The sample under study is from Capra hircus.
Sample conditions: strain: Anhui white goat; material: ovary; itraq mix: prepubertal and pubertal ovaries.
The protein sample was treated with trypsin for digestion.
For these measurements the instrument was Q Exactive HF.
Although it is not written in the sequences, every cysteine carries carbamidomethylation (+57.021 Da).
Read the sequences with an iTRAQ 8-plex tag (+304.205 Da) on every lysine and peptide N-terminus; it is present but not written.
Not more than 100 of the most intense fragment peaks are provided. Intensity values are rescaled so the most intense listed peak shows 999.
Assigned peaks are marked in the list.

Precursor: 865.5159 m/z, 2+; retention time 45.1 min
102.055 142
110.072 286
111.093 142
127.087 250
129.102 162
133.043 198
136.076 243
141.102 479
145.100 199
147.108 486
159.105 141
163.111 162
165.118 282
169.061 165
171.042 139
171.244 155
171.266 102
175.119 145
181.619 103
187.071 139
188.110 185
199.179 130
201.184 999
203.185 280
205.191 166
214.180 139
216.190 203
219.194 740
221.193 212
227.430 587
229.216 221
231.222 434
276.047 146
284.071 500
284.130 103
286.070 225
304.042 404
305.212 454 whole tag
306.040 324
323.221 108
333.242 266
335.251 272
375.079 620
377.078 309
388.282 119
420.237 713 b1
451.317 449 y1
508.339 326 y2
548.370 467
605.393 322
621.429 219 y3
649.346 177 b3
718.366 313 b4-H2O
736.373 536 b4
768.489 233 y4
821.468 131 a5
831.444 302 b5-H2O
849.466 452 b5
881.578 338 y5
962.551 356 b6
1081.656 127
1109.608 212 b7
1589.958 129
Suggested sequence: DTQSIIFLGK (secure, 99%)
Chemical formula: C65[13C]14H132N18[15N]2O22; Precursor error: -3.6 ppm; Matched intensity: 29%; Cleavages seen: 8 of 9; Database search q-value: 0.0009; Neutral mass: 1729.017 Da